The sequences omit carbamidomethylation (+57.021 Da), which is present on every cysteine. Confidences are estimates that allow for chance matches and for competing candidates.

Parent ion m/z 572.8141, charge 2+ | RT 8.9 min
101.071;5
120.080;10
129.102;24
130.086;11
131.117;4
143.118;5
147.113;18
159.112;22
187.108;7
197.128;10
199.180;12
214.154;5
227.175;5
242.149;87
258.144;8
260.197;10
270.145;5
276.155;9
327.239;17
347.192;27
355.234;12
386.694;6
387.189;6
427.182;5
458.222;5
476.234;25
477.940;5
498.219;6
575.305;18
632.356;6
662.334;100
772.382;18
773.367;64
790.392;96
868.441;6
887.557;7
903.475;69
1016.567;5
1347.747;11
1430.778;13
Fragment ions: 101.071 is a2; 129.102 is y1-H2O; 130.086 is y1-NH3; 147.113 is y1; 159.112 is internal SV-CO; 187.108 is internal SV; 199.180 is internal LL-CO; 214.154 is a3; 227.175 is internal LL; 242.149 is b3; 258.144 is y2-H2O; 276.155 is y2; 327.239 is a4; 347.192 is y3; 355.234 is b4; 386.694 is y7-H2O(2+); 387.189 is y7-NH3(2+); 458.222 is y4-H2O; 476.234 is y4; 575.305 is y5; 662.334 is y6; 772.382 is y7-H2O; 773.367 is y7-NH3; 790.392 is y7; 903.475 is y8; 1016.567 is y9
Matches:
1. AGLLQSVEAEK 99%
PTMs: none
Matched intensity: 87%
Stretches of unproven order: A1-G2

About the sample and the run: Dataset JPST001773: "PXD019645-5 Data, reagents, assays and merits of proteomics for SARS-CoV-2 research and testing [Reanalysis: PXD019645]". The sample was digested using trypsin. Tandem mass spectra were obtained on Orbitrap Fusion Lumos.